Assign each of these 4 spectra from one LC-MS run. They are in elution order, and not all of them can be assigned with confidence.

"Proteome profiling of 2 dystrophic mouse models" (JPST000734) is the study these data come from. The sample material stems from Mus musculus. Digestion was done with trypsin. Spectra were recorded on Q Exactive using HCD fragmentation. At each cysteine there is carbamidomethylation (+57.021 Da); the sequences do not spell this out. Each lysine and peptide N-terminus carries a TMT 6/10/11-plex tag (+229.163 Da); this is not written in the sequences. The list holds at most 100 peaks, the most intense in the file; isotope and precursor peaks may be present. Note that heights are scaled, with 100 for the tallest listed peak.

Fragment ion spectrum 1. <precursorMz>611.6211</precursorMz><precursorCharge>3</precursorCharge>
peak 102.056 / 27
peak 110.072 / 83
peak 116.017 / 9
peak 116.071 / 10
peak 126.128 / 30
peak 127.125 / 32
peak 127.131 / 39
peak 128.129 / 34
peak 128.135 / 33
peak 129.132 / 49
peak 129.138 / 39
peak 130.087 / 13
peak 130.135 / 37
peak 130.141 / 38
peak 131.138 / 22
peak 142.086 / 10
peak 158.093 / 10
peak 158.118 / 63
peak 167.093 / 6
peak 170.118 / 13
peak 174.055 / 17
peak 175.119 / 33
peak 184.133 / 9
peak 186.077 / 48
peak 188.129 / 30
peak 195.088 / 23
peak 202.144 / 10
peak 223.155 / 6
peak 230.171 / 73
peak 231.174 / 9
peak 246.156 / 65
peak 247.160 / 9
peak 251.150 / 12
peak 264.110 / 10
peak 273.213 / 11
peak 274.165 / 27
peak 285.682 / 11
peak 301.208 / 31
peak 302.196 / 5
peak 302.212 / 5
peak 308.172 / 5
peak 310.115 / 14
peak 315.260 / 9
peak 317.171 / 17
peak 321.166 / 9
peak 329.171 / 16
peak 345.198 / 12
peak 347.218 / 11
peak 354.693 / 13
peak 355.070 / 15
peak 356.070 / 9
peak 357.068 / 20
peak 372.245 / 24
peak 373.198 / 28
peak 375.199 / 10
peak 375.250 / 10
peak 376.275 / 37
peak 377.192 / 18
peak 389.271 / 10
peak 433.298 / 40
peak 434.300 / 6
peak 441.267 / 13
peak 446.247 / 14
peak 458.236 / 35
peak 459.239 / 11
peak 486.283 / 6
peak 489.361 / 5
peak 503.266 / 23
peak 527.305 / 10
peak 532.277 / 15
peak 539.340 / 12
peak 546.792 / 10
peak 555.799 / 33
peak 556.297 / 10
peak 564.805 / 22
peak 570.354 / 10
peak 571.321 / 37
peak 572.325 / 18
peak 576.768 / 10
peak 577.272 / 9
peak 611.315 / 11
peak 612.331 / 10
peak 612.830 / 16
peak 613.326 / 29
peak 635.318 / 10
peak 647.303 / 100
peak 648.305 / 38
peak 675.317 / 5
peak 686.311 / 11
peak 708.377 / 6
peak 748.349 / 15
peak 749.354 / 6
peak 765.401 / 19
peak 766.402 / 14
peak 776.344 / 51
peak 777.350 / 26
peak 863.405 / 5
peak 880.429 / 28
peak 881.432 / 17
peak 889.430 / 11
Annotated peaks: 175.12 = y1 +R | 246.16 = y2 +A | 375.20 = y3 +E | 635.32 = y5 +LM(+15.99) | 301.21 = b1 +A | 372.25 = b2 +A | 532.28 = b3 +C | 647.30 = b4 +D | 776.34 = b5 +E | 889.43 = b6 +I | 158.09 = y1-NH3 | 458.24 = y4-CH4SO | 571.32 = y5-CH4SO | 708.38 = y6-CH4SO | 765.40 = y7-CH4SO | 880.43 = y8-CH4SO | 273.21 = a1 | 748.35 = a5 | 308.17 = internal-GHL | 310.12 = internal-N(+0.98)GH | 102.06 = E immonium | 110.07 = H immonium | 230.17 = cleaved tag | 126.13 = reporter | 127.13 = reporter | 127.13 = reporter | 128.13 = reporter | 128.14 = reporter | 129.13 = reporter | 129.14 = reporter | 130.14 = reporter | 130.14 = reporter | 131.14 = reporter | 231.17 = cleaved tag isotope | 247.16 = y2 isotope | 302.21 = b1 isotope | 459.24 = y4-CH4SO isotope | 572.33 = y5-CH4SO isotope | 648.31 = b4 isotope | 749.35 = a5 isotope | 766.40 = y7-CH4SO isotope | 777.35 = b5 isotope | 881.43 = y8-CH4SO isotope
Possible identities:
1) AACDEIN(+0.98)GHLM(+15.99)EAR	90%

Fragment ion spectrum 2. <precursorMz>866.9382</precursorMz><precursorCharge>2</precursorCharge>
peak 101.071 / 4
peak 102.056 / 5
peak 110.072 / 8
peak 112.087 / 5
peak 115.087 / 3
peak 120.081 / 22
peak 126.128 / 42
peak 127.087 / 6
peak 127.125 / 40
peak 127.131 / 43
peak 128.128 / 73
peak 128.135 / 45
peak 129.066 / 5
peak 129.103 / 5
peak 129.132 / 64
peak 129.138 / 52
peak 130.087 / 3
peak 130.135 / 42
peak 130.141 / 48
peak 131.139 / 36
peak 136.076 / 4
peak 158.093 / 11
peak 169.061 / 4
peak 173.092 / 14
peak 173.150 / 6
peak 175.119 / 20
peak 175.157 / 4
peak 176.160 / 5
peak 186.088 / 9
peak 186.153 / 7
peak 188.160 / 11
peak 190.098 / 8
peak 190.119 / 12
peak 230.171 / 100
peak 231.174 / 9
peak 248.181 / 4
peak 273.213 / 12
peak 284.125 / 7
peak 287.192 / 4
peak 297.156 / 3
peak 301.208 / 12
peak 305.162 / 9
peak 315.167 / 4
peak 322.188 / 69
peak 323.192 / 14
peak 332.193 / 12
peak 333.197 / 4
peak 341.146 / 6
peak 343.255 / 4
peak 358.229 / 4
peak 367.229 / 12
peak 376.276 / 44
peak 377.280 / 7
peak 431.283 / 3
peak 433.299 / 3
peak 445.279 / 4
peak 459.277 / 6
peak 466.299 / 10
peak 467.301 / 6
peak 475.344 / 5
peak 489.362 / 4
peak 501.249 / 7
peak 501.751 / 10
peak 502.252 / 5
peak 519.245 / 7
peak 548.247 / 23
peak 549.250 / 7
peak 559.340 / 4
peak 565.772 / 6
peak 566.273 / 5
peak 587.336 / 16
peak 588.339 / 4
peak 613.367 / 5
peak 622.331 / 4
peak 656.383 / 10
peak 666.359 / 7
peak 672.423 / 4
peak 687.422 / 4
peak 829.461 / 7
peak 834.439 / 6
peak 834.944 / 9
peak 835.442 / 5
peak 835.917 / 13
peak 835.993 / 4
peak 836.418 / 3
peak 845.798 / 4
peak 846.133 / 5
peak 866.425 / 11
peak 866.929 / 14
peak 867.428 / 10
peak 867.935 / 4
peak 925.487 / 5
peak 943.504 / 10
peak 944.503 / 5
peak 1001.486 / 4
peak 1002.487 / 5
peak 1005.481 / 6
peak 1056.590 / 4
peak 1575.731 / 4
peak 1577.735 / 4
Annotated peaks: 175.12 = y1 +R | 322.19 = y2 +F | 548.25 = y4 +ED(-18.01) | 301.21 = b1 +A | 358.23 = b2 +G | 459.28 = b3 +T | 587.34 = b4 +Q | 829.46 = b6 +IE | 943.50 = b7 +N | 1056.59 = b8 +I | 158.09 = y1-NH3 | 305.16 = y2-NH3 | 925.49 = b7-H2O | 273.21 = a1 | 431.28 = a3 | 559.34 = a4 | 101.07 = Q immonium | 102.06 = E immonium | 112.09 = R-NH3 immonium | 120.08 = F immonium | 230.17 = cleaved tag | 126.13 = reporter | 127.13 = reporter | 127.13 = reporter | 128.13 = reporter | 128.14 = reporter | 129.13 = reporter | 129.14 = reporter | 130.14 = reporter | 130.14 = reporter | 131.14 = reporter | 231.17 = cleaved tag isotope | 323.19 = y2 isotope | 549.25 = y4 isotope | 588.34 = b4 isotope | 944.50 = b7 isotope
Possible identities:
1) AGTQIENIEED(-18.01)FR	75%
2) AGTQIENIEE(-18.01)DFR	10%

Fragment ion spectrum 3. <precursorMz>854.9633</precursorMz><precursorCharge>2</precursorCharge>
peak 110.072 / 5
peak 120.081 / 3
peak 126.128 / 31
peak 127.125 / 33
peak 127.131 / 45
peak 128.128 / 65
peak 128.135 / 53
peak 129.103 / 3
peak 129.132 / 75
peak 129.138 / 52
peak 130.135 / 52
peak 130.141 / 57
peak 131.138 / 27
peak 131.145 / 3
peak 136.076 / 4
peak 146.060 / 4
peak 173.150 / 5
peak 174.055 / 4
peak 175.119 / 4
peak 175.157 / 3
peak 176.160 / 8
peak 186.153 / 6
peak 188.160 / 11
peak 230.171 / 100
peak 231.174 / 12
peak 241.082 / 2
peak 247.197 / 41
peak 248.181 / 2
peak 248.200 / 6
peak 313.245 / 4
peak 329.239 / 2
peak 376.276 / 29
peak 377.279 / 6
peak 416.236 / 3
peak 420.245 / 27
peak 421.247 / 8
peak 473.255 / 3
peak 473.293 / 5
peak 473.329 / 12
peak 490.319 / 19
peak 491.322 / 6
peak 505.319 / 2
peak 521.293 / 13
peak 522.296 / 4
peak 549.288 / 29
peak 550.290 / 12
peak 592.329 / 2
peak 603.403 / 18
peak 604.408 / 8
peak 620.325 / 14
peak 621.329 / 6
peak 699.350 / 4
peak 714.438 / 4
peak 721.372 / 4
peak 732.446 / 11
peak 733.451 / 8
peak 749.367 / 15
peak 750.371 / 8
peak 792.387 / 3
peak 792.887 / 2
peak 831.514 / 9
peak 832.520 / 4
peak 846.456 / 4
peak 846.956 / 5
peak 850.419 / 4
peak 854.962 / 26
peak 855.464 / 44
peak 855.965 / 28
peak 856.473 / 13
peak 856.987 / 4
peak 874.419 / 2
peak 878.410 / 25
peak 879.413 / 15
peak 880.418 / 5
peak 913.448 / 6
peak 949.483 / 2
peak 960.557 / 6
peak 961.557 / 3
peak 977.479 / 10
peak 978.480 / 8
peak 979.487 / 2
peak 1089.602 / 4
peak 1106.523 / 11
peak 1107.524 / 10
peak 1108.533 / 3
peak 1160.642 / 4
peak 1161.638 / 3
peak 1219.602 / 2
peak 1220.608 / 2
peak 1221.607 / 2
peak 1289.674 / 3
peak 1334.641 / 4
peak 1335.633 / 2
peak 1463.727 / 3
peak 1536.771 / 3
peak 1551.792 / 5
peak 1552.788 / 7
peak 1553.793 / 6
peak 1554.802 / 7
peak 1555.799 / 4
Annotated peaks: 376.28 = y1 +K | 490.32 = y2 +N | 603.40 = y3 +L | 732.45 = y4 +E | 831.51 = y5 +V | 960.56 = y6 +E | 1089.60 = y7 +E | 1160.64 = y8 +A | 1289.67 = y9 +E | 420.25 = b1 +W(+3.99) | 549.29 = b2 +E | 620.33 = b3 +A | 749.37 = b4 +E | 878.41 = b5 +E | 977.48 = b6 +V | 1106.52 = b7 +E | 1219.60 = b8 +L | 473.29 = y2-NH3 | 714.44 = y4-H2O | 521.29 = a2 | 592.33 = a3 | 721.37 = a4 | 850.42 = a5 | 949.48 = a6 | 846.46 = precursor-NH3++ | 854.96 = precursor++ | 230.17 = cleaved tag | 126.13 = reporter | 127.13 = reporter | 127.13 = reporter | 128.13 = reporter | 128.14 = reporter | 129.13 = reporter | 129.14 = reporter | 130.14 = reporter | 130.14 = reporter | 131.14 = reporter | 131.15 = reporter | 231.17 = cleaved tag isotope | 377.28 = y1 isotope | 421.25 = b1 isotope | 491.32 = y2 isotope | 522.30 = a2 isotope | 550.29 = b2 isotope | 604.41 = y3 isotope | 621.33 = b3 isotope | 733.45 = y4 isotope | 750.37 = b4 isotope | 832.52 = y5 isotope | 846.96 = precursor-NH3++ isotope | 855.46 = precursor++ isotope | 855.97 = precursor++ 2nd isotope | 856.47 = precursor++ 3rd isotope | 879.41 = b5 isotope | 880.42 = b5 2nd isotope | 961.56 = y6 isotope | 978.48 = b6 isotope | 979.49 = b6 2nd isotope | 1107.52 = b7 isotope | 1108.53 = b7 2nd isotope | 1161.64 = y8 isotope | 1220.61 = b8 isotope | 1221.61 = b8 2nd isotope
Possible identities:
1) W(+3.99)EAEEVELNK	90%

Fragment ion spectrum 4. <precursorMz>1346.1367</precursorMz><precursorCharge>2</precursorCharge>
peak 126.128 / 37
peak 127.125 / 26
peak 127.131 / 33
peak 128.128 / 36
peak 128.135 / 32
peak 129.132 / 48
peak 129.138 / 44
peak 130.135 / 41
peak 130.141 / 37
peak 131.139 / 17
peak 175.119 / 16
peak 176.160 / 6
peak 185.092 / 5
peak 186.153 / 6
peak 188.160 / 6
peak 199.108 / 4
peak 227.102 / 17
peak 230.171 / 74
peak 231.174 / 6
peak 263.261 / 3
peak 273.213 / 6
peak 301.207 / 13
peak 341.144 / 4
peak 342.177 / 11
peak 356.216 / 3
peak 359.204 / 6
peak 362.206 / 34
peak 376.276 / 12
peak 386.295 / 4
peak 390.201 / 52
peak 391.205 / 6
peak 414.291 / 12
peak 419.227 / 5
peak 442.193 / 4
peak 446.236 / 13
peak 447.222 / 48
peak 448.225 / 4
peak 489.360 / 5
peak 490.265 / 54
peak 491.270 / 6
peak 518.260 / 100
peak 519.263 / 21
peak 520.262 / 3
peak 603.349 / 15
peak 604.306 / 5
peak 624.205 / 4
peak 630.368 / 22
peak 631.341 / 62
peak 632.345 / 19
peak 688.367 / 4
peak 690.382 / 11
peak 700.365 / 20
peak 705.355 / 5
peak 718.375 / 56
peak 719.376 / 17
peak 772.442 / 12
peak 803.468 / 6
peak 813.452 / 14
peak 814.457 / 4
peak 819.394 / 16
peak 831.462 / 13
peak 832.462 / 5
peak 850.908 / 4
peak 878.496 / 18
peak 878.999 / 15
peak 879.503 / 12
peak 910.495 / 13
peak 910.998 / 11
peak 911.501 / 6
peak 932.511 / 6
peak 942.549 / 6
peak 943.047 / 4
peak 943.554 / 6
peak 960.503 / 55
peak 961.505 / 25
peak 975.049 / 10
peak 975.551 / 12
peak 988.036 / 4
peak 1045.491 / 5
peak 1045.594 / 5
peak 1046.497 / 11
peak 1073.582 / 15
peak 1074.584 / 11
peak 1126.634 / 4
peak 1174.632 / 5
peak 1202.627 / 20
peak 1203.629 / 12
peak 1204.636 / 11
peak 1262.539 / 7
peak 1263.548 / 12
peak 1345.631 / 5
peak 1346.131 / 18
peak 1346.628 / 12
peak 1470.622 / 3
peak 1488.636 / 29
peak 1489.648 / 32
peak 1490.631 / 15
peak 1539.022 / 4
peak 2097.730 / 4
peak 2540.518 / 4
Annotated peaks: 175.12 = y1 +R | 359.20 = y3 +PS | 446.24 = y4 +S | 604.31 = y6 +GT | 705.36 = y7 +T | 819.39 = y8 +N | 1045.49 = y10 +PE | 1262.54 = y12 +GC | 1488.64 = y14 +PE | 390.20 = b1 +C | 447.22 = b2 +G | 518.26 = b3 +A | 631.34 = b4 +L | 718.38 = b5 +S | 831.46 = b6 +L | 960.50 = b7 +E | 1073.58 = b8 +L | 1202.63 = b9 +E | 342.18 = y3-NH3 | 1470.62 = y14-H2O | 700.37 = b5-H2O | 813.45 = b6-H2O | 362.21 = a1 | 419.23 = a2 | 490.27 = a3 | 603.35 = a4 | 690.38 = a5 | 803.47 = a6 | 932.51 = a7 | 1045.59 = a8 | 1174.63 = a9 | 1345.63 = precursor++ | 185.09 = internal-SP | 199.11 = internal-EP-CO | 227.10 = internal-EP | 341.14 = internal-PEN | 356.22 = internal-LEL | 442.19 = internal-PENT | 230.17 = cleaved tag | 126.13 = reporter | 127.13 = reporter | 127.13 = reporter | 128.13 = reporter | 128.14 = reporter | 129.13 = reporter | 129.14 = reporter | 130.14 = reporter | 130.14 = reporter | 131.14 = reporter | 231.17 = cleaved tag isotope | 391.21 = b1 isotope | 448.23 = b2 isotope | 491.27 = a3 isotope | 519.26 = b3 isotope | 520.26 = b3 2nd isotope | 632.35 = b4 isotope | 719.38 = b5 isotope | 814.46 = b6-H2O isotope | 832.46 = b6 isotope | 961.51 = b7 isotope | 1046.50 = y10 isotope | 1074.58 = b8 isotope | 1203.63 = b9 isotope | 1204.64 = b9 2nd isotope | 1263.55 = y12 isotope | 1346.13 = precursor++ isotope | 1346.63 = precursor++ 2nd isotope | 1489.65 = y14 isotope
Possible identities:
1) CGALSLELEPEGCPENTGTSPSR at M+1	99%